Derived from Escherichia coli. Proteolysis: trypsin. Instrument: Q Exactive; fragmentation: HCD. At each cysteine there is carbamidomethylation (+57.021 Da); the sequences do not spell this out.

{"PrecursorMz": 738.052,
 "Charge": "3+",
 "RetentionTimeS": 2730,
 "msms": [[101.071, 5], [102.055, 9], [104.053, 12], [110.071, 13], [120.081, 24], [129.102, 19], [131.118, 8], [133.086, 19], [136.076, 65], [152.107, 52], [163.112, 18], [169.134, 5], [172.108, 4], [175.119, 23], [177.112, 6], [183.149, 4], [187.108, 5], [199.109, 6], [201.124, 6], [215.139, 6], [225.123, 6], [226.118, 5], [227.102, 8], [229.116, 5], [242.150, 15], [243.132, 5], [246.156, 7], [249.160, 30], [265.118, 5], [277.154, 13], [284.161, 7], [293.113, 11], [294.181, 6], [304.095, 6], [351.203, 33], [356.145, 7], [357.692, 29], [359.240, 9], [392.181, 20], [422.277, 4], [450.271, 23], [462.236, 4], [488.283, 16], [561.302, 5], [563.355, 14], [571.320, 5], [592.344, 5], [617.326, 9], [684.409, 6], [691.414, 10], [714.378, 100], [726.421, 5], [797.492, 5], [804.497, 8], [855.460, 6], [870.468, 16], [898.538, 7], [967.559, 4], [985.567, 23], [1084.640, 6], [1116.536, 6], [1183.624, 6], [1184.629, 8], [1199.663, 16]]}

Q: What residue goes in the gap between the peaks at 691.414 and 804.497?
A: The separation is 113.083, consistent with leucine or isoleucine (L/I) at residue mass 113.084.

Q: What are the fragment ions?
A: 175.12 (y1 +R) | 246.16 (y2 +A) | 359.24 (y3 +L) | 488.28 (y4 +E) | 617.33 (y5 +E) | 714.38 (y6 +P) | 357.69 (y6++) | 870.47 (y8 +GV) | 1116.54 (y10 +MD) | 242.15 (b2 +IQ) | 592.34 (b5 +PGK(+68.03)) | 691.41 (b6 +V) | 804.50 (b7 +L) | 967.56 (b8 +Y) | 225.12 (b2-NH3) | 304.10 (internal MDG) | 351.20 (internal PGK(+68.03)) | 356.15 (internal PEE) | 450.27 (internal PGK(+68.03)V) | 563.36 (internal PGK(+68.03)VL) | 726.42 (internal PGK(+68.03)VLY) | 101.07 (imm Q) | 102.06 (imm E) | 104.05 (imm M) | 136.08 (imm Y)

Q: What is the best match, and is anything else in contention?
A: IQPGK(+68.03)VLYEMDGVPEELAR
Confidence: highly likely
Other possibilities: n/a

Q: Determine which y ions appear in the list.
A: y1, y2, y3, y4, y5, y6, y8 and y10.

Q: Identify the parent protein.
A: Large ribosomal subunit protein uL16 (rplP, P0ADY9), residues 96 to 114.

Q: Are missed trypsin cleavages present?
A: No.

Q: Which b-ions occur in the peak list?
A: b2, b5, b6, b7 and b8.